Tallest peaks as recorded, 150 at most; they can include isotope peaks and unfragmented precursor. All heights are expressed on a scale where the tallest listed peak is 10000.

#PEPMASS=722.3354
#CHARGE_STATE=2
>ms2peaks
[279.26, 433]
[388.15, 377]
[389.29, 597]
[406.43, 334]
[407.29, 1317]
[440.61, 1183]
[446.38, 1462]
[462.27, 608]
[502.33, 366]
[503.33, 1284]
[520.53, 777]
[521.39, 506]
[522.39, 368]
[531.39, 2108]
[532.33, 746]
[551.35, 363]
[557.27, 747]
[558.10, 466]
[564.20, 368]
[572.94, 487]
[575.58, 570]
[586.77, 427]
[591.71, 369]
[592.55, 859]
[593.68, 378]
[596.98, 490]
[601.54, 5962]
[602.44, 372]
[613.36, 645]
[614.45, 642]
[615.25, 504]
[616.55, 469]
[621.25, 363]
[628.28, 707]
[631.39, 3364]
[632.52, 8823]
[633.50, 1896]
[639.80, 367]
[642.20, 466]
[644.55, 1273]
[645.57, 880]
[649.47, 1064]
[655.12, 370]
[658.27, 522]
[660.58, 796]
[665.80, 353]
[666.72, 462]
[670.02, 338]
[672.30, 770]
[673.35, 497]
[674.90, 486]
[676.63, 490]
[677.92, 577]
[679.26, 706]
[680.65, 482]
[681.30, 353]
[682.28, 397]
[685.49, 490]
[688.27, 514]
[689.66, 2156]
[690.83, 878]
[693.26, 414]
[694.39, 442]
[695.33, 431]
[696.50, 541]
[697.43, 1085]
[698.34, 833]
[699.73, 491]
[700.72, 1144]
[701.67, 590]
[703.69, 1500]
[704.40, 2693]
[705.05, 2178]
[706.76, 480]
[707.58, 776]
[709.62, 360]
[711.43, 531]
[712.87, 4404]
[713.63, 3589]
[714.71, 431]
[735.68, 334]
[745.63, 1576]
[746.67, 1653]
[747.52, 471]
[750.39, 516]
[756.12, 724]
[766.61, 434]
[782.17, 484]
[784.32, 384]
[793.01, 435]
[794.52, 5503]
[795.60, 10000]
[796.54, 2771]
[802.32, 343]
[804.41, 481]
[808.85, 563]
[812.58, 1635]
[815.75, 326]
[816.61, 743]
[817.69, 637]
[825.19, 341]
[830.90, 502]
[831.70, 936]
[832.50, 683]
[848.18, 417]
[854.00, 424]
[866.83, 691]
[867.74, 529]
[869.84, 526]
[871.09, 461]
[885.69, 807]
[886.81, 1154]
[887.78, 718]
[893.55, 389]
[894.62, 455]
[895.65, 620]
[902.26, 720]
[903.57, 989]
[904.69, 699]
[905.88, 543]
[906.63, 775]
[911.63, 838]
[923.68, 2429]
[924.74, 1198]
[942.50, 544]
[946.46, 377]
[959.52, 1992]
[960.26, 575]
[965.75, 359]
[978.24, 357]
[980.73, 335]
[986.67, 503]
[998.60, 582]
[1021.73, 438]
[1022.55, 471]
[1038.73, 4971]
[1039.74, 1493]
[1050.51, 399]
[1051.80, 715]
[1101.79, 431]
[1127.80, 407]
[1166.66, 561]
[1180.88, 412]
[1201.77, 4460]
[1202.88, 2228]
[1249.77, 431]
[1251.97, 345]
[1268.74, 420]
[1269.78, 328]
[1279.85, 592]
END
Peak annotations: {"446.38": "y4", "575.58": "y5 +E", "632.52": "y6 +G", "795.60": "y7 +Y", "923.68": "y8 +Q", "1038.73": "y9 +D", "1201.77": "y10 +Y", "601.54": "y10^2", "406.43": "b3 +EIY", "649.47": "b5 +DQ", "812.58": "b6 +Y", "998.60": "b8 +GE", "906.63": "y8-17", "592.55": "y10-18^2", "503.33": "b4-18", "631.39": "b5-18", "794.52": "b6-18", "1166.66": "b10-18", "712.87": "p-18^2", "633.50": "y6+i", "796.54": "y7+i", "924.74": "y8+i", "1039.74": "y9+i", "1202.88": "y10+i"}
Ranked matches:
- EIYDQYGEEGLK (55%)
- EIYDQYGEDALK (45%)
The evidence is split between these peptides.
Observed mass: 1442.656 Da

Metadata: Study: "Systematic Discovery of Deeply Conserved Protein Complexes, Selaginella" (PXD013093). The sample under study is from Selaginella moellendorffii. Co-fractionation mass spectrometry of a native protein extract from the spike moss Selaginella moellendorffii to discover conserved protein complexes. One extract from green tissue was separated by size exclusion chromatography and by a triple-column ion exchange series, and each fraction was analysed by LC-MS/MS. Sample details: run type: fraction series; material: green tissue; extract: native protein extract, size exclusion chromatography; fraction: SEC fraction 03. The peptides result from digestion with trypsin. Acquisition was done on Orbitrap Fusion Lumos. Fragments were measured at unit resolution, so match them within 0.5 m/z.